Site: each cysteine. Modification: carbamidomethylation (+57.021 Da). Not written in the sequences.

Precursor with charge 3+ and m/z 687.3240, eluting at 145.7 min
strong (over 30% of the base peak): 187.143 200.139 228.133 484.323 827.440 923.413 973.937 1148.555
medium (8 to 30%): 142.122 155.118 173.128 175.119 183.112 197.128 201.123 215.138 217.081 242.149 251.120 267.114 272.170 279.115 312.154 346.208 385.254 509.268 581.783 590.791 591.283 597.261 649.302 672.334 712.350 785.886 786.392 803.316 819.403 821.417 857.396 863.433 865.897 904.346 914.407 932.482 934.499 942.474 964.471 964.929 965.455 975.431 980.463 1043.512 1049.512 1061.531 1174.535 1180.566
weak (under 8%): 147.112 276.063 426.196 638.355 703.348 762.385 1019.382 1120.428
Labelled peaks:
y1 175.119
y2 272.170
y3 385.254
y4 484.323
y7 827.440
y8 942.474
y9 1043.512
y10 1180.566
y10 2+ 590.791
y13 2+ 712.350
y14 2+ 785.886
y15 2+ 865.897
y16 2+ 923.413
y17 2+ 973.937
b2 215.138
y10-H2O 2+ 581.783
y13-H2O 2+ 703.348
y16-H2O 2+ 914.407
y17-H2O 2+ 964.929
b2-H2O 197.128
b3-H2O 312.154
a2 187.143
internal-TD 217.081
internal-DC 276.063
y14 2+ iso1 786.392
Putative peptide: ITDCFSGVHTDPMDVLPR
Estimated probability: 0.99
Elemental formula: C88H138N24O29S2 | Error: -0.1 ppm | Share of listed intensity explained: 45% | Bond coverage: 13 of 17 | Protein match: Zinc finger protein 40 (HIVEP1, P15822) | Protein's organism: Homo sapiens | Observed mass: 2058.950 Da | Order not fixed by the main ion series: S6-V8, P12-D14

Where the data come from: Origin (species): Homo sapiens. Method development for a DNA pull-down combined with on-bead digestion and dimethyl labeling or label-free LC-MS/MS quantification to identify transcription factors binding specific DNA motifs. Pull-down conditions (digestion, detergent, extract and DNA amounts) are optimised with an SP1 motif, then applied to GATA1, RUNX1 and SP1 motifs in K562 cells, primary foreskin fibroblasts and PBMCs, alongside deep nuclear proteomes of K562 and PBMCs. The sample: strain: K562; treatment: none (nuclear proteome); extract: nuclear extract, FASP digest; method: label-free, SAX fractionation; fraction: SAX pH 6. Digestion of the proteins employed trypsin. Note that fragmentation was by HCD.